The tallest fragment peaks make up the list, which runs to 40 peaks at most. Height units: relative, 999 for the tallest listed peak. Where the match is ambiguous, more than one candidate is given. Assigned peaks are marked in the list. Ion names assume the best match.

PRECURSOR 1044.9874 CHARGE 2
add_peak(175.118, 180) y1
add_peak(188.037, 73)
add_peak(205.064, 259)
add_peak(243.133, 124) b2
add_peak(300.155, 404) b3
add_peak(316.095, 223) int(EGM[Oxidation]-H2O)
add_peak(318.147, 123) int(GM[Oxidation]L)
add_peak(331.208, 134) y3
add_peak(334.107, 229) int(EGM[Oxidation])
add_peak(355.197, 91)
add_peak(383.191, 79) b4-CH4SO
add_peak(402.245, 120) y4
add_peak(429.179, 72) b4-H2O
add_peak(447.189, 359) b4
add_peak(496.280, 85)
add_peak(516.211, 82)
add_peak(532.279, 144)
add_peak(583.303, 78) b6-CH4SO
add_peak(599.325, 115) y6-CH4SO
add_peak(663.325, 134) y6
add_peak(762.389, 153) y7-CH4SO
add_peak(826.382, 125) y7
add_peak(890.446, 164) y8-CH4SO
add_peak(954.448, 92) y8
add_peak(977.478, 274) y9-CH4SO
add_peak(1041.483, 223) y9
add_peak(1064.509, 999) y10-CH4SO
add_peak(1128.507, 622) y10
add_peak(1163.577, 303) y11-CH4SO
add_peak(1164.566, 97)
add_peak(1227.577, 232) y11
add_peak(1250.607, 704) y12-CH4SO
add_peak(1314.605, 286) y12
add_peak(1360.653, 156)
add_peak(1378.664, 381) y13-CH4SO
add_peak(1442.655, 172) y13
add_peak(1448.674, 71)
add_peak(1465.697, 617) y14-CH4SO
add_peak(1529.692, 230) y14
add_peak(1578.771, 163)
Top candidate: LEGM[Oxidation]LSQSVSSQYNM[Oxidation]AGVR
P(correct): 99%
Could also be: none
Formula: C85H141N25O32S2
Backbone bonds with an ion: 15 of 18
Stretches of unproven order: L1-E2, N14-M15, G17-V18

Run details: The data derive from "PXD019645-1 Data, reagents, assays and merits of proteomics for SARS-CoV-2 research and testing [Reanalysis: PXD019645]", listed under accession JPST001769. The peptides result from digestion with trypsin. Spectra from Orbitrap Fusion Lumos.